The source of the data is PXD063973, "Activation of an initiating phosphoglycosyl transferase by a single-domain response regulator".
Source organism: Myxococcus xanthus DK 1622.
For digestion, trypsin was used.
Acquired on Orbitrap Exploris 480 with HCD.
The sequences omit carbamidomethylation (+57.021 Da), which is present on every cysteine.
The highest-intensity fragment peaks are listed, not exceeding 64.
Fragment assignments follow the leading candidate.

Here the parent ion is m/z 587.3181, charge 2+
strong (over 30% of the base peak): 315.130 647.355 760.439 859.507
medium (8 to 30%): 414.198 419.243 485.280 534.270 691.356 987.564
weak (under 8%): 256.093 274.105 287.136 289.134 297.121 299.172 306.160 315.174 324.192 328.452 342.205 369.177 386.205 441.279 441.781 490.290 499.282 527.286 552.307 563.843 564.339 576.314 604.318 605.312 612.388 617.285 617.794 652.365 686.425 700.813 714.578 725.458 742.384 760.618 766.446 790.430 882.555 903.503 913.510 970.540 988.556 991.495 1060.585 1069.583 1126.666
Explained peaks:
y2 +MR	306.160
y3 +L	419.243
y4 +D	534.270
y5 +L	647.355
y6 +L	760.439
y7 +V	859.507
y8 +Q	987.564
b3 +DAQ	315.130
b4 +V	414.198
b5 +L	527.286
y2-NH3	289.134
y5-H2O(2+)	315.174
y8-NH3	970.540
y8-H2O(2+)	485.280
b3-H2O	297.121
a3	287.136
a4	386.205
internal AQV	299.172
internal LLD	342.205
Top candidate: DAQVLLDLMR
ID confidence: firm, 99%
Molecular formula: C50H88N14O16S; Calculated monoisotopic mass: 1172.6223 Da; Mass error: -0.6 ppm; Intensity explained: 78%; Residues the ladder does not order: D1-A2, M9-R10